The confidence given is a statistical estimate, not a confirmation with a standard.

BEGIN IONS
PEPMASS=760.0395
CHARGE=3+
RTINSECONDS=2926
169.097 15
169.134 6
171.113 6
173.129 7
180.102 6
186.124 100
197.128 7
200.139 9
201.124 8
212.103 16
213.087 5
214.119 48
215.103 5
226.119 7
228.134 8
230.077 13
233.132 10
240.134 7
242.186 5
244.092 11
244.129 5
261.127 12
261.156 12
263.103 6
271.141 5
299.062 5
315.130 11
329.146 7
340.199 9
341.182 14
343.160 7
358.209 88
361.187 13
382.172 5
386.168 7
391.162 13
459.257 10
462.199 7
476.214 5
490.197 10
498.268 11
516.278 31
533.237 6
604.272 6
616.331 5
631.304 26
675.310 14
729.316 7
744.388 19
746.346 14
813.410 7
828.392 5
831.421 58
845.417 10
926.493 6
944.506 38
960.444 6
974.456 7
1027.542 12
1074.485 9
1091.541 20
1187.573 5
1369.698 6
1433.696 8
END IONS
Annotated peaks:
int. AV: 171.113
int. IS-28: 173.129
a2: 186.124
int. NL-28: 200.139
int. IS: 201.124
int. PN: 212.103
b2: 214.119
int. VD: 215.103
int. NL: 228.134
int. DN: 230.077
int. LM(+15.99)-28: 233.132
int. DQ: 244.092
y2-17: 244.129
int. LM(+15.99): 261.127
y2: 261.156
int. FD: 263.103
int. QAA: 271.141
int. DQA: 315.130
int. VDN: 329.146
y3-18: 340.199
y3-17: 341.182
int. DNL: 343.160
y3: 358.209
b3: 361.187
int. DQAA: 386.168
int. FDQ: 391.162
y4: 459.257
int. FDQA: 462.199
b4: 476.214
int. DNLM(+15.99): 490.197
y5-18: 498.268
y5: 516.278
b5: 604.272
y6: 631.304
b6: 675.310
b7-17: 729.316
y7: 744.388
b7: 746.346
y8-18: 813.410
b8-17: 828.392
y8: 831.421
b8: 845.417
y9-18: 926.493
y9: 944.506
b9: 960.444
y10-64: 1027.542
b10: 1074.485
y10: 1091.541
b11: 1187.573
y13-64: 1369.698
y13: 1433.696
Assignment: NVFDQAAVDNLM(+15.99)ISLDGTPNK (near certain, 99%)
PTMs: oxidation on M12
Monoisotopic mass: 2277.0947 Da
Precursor mass error: +0.9 ppm
Matched intensity: 90%
Bond coverage: 18 of 20
From protein: Enolase (eno, A3DBQ5)
Precursor neutral mass: 2277.097 Da
Order taken from the database: N1-V2, N20-K21

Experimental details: Sample details: organism: SEM1b microbial consortium (Ruminiclostridium thermocellum, Coprothermobacter proteolyticus, Methanothermobacter thermautotrophicus and others); material: cells from culture; medium: spruce cellulose medium; time: 38 h. The proteins were cleaved with trypsin. These are HCD spectra acquired on Q Exactive.